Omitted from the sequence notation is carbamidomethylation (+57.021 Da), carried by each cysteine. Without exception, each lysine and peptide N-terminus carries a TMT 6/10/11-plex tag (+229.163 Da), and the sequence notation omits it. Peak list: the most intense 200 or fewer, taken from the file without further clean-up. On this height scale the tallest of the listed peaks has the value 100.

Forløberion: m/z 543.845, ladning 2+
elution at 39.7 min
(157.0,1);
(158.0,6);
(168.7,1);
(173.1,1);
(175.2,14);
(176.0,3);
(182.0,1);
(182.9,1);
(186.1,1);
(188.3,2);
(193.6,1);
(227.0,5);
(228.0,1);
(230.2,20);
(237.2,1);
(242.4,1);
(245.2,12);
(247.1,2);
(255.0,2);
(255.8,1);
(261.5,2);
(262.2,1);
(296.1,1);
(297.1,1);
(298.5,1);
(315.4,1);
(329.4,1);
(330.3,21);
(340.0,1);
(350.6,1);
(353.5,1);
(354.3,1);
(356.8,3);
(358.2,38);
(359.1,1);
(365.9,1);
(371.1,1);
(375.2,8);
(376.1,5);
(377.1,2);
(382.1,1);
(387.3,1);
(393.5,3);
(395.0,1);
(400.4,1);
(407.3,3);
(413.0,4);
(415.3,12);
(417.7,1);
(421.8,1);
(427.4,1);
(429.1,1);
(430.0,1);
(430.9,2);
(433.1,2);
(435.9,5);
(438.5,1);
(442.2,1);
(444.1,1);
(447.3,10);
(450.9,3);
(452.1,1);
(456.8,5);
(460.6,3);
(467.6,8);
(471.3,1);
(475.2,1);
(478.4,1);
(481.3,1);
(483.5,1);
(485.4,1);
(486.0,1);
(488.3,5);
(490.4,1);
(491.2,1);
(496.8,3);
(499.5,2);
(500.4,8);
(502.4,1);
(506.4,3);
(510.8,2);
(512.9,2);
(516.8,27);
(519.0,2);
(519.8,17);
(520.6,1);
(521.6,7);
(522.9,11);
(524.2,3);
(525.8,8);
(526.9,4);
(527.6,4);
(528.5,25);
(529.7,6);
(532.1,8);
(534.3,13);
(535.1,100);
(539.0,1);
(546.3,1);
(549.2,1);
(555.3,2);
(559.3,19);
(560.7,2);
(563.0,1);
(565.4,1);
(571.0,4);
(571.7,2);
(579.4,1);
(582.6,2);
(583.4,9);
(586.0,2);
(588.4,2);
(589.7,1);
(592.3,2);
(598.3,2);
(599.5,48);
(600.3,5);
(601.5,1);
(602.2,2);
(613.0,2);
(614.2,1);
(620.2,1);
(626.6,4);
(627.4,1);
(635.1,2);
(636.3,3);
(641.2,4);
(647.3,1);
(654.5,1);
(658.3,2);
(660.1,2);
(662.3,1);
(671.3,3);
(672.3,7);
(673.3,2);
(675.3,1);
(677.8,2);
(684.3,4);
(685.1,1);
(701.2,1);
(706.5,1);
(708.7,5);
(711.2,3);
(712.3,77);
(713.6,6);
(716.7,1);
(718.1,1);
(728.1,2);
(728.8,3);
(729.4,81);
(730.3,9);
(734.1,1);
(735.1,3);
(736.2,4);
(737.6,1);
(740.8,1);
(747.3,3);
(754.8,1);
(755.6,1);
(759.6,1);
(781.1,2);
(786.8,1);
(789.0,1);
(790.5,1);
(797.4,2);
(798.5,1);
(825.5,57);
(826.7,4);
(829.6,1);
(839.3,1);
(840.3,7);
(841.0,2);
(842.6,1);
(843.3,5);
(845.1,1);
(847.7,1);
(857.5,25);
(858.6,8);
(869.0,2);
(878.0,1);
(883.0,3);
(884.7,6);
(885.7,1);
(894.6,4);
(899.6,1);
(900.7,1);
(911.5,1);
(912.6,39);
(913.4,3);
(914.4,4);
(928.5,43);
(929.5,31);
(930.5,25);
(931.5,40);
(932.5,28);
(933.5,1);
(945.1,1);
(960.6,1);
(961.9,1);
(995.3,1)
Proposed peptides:
1) QGIALLSR, 0.99
Chemical formula: C45[13C]4H88N13[15N]O13 | Calculated monoisotopic mass: 1085.6760 Da | Explained intensity: 48%
Peak identities:
535.1	precursor-H2O(2+)
729.4	y7
712.3	b5
825.5	b6
599.5	b4
912.6	b7
358.2	b1
528.5	b3
330.3	a1
559.3	y5
175.2	y1
415.3	b2
730.3	y7+i
375.2	y3
500.4	a3
529.7	b3+i
488.3	y4
600.3	b4+i
826.7	b6+i
894.6	b7-H2O
913.4	b7+i
359.1	b1+i

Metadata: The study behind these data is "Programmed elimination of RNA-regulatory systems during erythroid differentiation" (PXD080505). The study covers Homo sapiens and Mus musculus. Recorded for this sample: material: sorted blood reticulocytes; method: TMT multiplexed, SPS-MS3 with FAIMS; fraction: BPRP fraction 12. The protease here was trypsin. The fragmentation method was CID. Fragment m/z values are accurate only to about 0.5.